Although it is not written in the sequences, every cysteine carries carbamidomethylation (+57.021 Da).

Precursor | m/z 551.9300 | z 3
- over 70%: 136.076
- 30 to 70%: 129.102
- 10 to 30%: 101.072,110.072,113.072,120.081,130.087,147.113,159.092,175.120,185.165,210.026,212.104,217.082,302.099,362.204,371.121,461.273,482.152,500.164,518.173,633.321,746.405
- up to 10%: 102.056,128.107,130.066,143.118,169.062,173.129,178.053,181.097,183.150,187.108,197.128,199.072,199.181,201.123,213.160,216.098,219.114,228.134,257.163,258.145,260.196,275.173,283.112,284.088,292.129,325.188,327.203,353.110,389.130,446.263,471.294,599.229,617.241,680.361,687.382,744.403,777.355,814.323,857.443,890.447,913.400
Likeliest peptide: [+42.0106]-SGDSEVYQLGDVSQK
ID confidence: highly likely, 90%
PTMs: acetylation on the N-terminus; Calculated mass: 1652.7530 Da; Protein: Single-stranded DNA-binding protein, mitochondrial (SSBP1, Q04837); Location: 67-81; Species: Homo sapiens; Neutral mass: 1652.768 Da; Residues whose order the peaks leave open: S1-D3, Y7-Q8, G10-D11
Explained peaks:
101.072,imm. Q
102.056,a1
129.102,y1-H2O
130.087,y1-NH3
136.076,imm. Y
147.113,y1
169.062,b2-H2O
187.108,internal VS
199.072,internal SE-H2O
216.098,internal SQ
217.082,internal SE
257.163,y2-H2O
258.145,y2-NH3
275.173,y2
284.088,b3-H2O
292.129,internal YQ
302.099,b3
362.204,y3
371.121,b4-H2O
389.130,b4
461.273,y4
500.164,b5-H2O
518.173,b5
599.229,b6-H2O
617.241,b6
633.321,y6
746.405,y7
857.443,y8-NH3

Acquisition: Source organism: Homo sapiens. Recorded for this sample: material: ejaculated spermatozoa. The sample was digested using trypsin. How were the ions fragmented? By HCD.